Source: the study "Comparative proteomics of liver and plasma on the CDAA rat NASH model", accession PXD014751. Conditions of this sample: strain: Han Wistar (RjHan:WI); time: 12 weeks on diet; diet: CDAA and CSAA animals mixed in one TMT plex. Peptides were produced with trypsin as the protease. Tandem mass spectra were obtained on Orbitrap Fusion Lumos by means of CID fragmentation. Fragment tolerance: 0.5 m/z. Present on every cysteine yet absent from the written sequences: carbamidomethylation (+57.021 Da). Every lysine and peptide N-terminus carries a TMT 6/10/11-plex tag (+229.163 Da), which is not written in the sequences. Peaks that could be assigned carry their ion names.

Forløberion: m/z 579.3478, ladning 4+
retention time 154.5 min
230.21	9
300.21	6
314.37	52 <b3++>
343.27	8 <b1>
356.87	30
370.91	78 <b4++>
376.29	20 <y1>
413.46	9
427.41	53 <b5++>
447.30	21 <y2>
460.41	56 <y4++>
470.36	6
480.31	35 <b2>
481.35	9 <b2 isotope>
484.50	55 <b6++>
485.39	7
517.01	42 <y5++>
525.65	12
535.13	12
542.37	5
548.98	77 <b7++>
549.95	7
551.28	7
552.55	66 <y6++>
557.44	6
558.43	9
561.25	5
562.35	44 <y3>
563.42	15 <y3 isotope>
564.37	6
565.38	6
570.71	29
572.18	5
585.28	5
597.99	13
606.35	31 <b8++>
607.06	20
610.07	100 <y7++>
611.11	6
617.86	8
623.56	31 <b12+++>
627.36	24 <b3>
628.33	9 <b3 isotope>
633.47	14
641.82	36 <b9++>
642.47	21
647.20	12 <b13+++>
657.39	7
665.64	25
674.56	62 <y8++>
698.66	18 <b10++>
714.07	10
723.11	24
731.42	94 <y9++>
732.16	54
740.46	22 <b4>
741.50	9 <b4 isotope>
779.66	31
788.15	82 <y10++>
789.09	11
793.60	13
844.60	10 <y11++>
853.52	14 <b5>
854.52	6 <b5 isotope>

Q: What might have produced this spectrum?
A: IHFLLNEDALKDAK (confident)

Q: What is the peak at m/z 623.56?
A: The ion b12+++ accounts for m/z 623.56: the first 12 residues (IHFLLNEDALKD), charge 3+.

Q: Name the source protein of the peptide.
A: Alpha-1-macroglobulin (A1m, Q63041), residues 477 to 490; it is shared, with other genes numbering 1.